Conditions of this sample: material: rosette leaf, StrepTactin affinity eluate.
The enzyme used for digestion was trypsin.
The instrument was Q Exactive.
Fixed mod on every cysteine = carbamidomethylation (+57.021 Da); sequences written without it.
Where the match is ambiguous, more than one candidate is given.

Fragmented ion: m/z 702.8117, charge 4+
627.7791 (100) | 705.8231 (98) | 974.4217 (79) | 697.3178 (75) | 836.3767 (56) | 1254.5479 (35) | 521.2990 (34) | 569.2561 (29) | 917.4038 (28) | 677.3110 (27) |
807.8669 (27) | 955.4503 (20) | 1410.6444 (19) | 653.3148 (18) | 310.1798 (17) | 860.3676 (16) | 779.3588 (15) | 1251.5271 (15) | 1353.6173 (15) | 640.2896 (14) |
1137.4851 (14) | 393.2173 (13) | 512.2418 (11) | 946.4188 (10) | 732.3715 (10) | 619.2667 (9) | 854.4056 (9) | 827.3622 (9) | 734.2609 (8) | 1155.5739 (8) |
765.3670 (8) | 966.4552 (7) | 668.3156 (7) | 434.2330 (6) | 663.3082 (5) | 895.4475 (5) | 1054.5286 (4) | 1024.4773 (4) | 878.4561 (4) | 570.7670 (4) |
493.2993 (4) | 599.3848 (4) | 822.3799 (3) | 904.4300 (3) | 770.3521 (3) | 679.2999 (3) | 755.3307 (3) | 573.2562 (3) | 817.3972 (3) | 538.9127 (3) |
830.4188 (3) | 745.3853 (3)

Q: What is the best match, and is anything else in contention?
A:
1. RVHQPNYEDDVGFGGYGGYGAGSDYK	confident

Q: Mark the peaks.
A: 310.18 = y2, 493.30 = a4, 512.24 = y4, 521.30 = b4, 538.91 = b14(3+), 569.26 = y5, 619.27 = b10-NH3(2+), 627.78 = b10(2+), 640.29 = y6, 668.32 = b11-H2O(2+), 677.31 = b11(2+), 679.30 = y7-H2O, 697.32 = y7, 705.82 = b12(2+), 734.26 = PNYEDD internal, 770.35 = b13-H2O(2+), 779.36 = b13(2+), 807.87 = b14(2+), 827.36 = b15-H2O(2+), 836.38 = b15(2+), 860.37 = y8, 895.45 = b7, 917.40 = y9, 946.42 = b17(2+), 974.42 = y10, 1137.49 = y11, 1251.53 = y13, 1254.55 = b10, 1353.62 = b11, 1410.64 = b12
Likely also present: SYTVTGVEM[Oxidation]FQK, 2+, precursor 703.34. Ions: 854.41 = y7, 955.45 = y8, 1054.53 = y9, 1155.57 = y10